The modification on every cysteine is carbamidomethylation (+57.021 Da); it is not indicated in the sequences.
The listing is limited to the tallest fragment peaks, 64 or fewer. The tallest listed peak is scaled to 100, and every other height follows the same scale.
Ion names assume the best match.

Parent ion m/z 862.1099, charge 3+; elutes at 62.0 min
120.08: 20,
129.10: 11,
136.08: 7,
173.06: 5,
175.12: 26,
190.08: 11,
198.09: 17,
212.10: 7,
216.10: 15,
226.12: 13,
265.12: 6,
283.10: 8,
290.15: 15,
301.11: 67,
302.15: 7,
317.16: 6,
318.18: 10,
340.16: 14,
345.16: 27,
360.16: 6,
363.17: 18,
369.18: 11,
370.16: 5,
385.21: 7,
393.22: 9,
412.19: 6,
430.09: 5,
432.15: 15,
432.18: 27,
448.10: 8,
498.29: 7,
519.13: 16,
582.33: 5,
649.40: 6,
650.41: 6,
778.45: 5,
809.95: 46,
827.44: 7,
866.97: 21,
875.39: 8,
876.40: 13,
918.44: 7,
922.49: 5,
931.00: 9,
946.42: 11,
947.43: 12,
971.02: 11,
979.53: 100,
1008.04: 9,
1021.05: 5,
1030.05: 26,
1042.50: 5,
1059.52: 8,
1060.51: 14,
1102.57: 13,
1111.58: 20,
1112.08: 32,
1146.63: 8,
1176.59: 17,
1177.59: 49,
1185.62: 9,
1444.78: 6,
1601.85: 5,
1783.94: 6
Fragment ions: 120.08 is Imm-F, 136.08 is Imm-Y, 175.12 is y1, 198.09 is b2-18, 212.10 is NP internal, 216.10 is b2, 226.12 is PQ internal, 265.12 is YT internal, 290.15 is y2, 340.16 is PQN internal, 345.16 is b3-18, 363.17 is b3, 385.21 is PSSL internal, 393.22 is y6^2, 412.19 is TFY internal, 498.29 is y8^2, 582.33 is y10^2, 809.95 is y15^2, 866.97 is y16^2, 922.49 is y17-17^2, 931.00 is y17^2, 971.02 is y18-17^2, 979.53 is y18^2, 1021.05 is y19-18^2, 1030.05 is y19^2, 1102.57 is y20-18^2, 1111.58 is y20^2, 1112.08 is y20^2+i, 1146.63 is y10-17, 1176.59 is y21-17^2, 1601.85 is y15-17
First choice: (+43.01)-ATFYTPQNPSSLAPAPLRPLEDR
Confidence: secure
Also possible: none
Formula: C115H178N32O36; Calculated monoisotopic mass: 2583.3082 Da; Precursor error: -0.1 ppm; Matched intensity: 57%; Protein: G-protein-signaling modulator 3 (GPSM3, Q9Y4H4); Observed mass: 2583.308 Da

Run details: Sample from Homo sapiens. Experimental condition: clinical group: histologically normal; time: adult; material: CD4+ T cells; extract: basic reversed-phase peptide fractionation; method: basic reversed-phase fractionation, LTQ Orbitrap Elite; fraction: 17. Cleavage enzyme: trypsin. The technique used to fragment the peptides was HCD.